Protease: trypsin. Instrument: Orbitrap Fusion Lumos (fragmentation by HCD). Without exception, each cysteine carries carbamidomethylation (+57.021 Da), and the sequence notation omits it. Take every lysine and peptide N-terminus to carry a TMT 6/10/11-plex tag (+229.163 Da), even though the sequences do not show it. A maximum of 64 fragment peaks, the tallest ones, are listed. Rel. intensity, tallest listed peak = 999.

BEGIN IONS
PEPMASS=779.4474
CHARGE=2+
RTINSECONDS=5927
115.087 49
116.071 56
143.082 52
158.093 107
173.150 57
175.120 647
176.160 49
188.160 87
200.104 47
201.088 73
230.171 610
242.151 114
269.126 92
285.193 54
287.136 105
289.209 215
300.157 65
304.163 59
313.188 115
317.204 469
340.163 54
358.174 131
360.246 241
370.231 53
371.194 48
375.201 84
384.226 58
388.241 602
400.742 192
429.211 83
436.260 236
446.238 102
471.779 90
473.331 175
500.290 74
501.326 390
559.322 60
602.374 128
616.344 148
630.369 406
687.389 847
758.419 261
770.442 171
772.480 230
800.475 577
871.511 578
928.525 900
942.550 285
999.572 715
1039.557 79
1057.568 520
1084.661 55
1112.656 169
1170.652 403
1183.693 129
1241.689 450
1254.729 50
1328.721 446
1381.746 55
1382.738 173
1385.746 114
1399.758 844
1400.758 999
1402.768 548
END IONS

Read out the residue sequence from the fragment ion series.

Precursor at m/z 779.4474 and 2+, hence neutral mass 1556.880 Da.

The y ions, taken from the C-terminus, build up from water plus a proton (19.018):
y1 175.120: +156.102 = R
y2 304.163: +129.043 = E
y3 375.201: +71.038 = A
y4 446.238: +71.037 = A
y5 559.322: +113.084 = L/I
y6 616.344: +57.022 = G
y8 758.419: +142.075 = possibly A + A
y10 928.525: +170.106 = tentatively A + V, or G + L/I, order unknown
y11 1057.568: +129.043 = E
y12 1170.652: +113.084 = L/I
y13 1241.689: +71.037 = A
Delta mass, final y ion to intact peptide (MH+): 316.20 = S with the terminal +229.16

b ladder as read from the N-terminus, with a proton (1.007) as the base:
b1 317.204: +316.197 = S with the terminal +229.16
b2 388.241: +71.037 = A
b3 501.326: +113.085 = L/I
b4 630.369: +129.043 = E
b5 687.389: +57.020 = G
b6 800.475: +113.086 = L/I
b7 871.511: +71.036 = A
b8 942.550: +71.039 = A
b9 999.572: +57.022 = G
b10 1112.656: +113.084 = L/I
b11 1183.693: +71.037 = A
b12 1254.729: +71.036 = A
(MH+ - H2O) less the final b ion: 285.15 = tentatively E + R, or V + W, order unknown

The peptide matched here is SALEGLAAGLAAER; its mass is calculated as 1556.873 Da. The ladders do not distinguish L from I.

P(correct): 99%
Peak annotations: y10 = 928.525; b5 = 687.389; b9 = 999.572; y1 = 175.120; cleaved tag = 230.171; b2 = 388.241; b7 = 871.511; b6 = 800.475; y11 = 1057.568; b1 = 317.204; y13 = 1241.689; b4 = 630.369; y12 = 1170.652; b3 = 501.326; b8 = 942.550; y8 = 758.419; a2 = 360.246; y9^2 = 436.260; a6 = 772.480; a1 = 289.209; a3 = 473.331; precursor-18^2 = 770.442; b10 = 1112.656; y6 = 616.344; y3-17 = 358.174; b11 = 1183.693; a4 = 602.374; GLAA internal = 313.188; GLA internal = 242.151; y1-17 = 158.093; y2-17 = 287.136; y4 = 446.238; y3 = 375.201; y4-17 = 429.211; y11-18 = 1039.557; AE internal = 201.088; LEG internal = 300.157; y5 = 559.322; y2 = 304.163; a10 = 1084.661; b2-18 = 370.231; AA internal = 143.082; b12 = 1254.729; AA-28 internal = 115.087; ALEG internal = 371.194; AAG internal = 200.104